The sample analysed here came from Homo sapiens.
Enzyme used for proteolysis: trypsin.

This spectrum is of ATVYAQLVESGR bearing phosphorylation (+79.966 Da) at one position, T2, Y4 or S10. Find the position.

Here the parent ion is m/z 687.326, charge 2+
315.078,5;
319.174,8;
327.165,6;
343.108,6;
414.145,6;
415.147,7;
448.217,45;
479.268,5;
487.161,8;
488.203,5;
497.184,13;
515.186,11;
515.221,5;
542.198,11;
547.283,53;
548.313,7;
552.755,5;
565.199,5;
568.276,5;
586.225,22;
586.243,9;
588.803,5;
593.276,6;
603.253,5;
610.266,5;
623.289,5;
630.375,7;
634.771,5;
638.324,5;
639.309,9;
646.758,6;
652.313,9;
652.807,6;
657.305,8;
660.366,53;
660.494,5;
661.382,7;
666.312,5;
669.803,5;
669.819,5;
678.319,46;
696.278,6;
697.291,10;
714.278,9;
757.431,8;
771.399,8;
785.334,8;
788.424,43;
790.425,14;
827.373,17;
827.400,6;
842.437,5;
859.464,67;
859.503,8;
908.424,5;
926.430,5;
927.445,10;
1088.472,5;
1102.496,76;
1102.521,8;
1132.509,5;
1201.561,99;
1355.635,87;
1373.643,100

Compatible with y9 at 1102.496 and y10 at 1201.561: Y4. Not compatible: T2. Modification at Y4 explains y5 at 547.283, y6 at 660.366 and y8 at 859.464; modification at S10 does not. With the modification at Y4, the peptide reads ATVY[Phospho]AQLVESGR.

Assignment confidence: almost certain
Marked peaks:
319.17 y3
343.11 VY[Phospho] internal
414.15 VY[Phospho]A internal
448.22 y4
497.18 b4-H2O
515.19 b4
542.20 VY[Phospho]AQ internal
547.28 y5
586.23 b5
660.37 y6
678.32 precursor-H2O 2+
696.28 b6-H2O
714.28 b6
771.40 y7-NH3
788.42 y7
827.37 b7
842.44 y8-NH3
859.46 y8
908.42 b8-H2O
926.43 b8
1102.50 y9
1201.56 y10
1373.64 precursor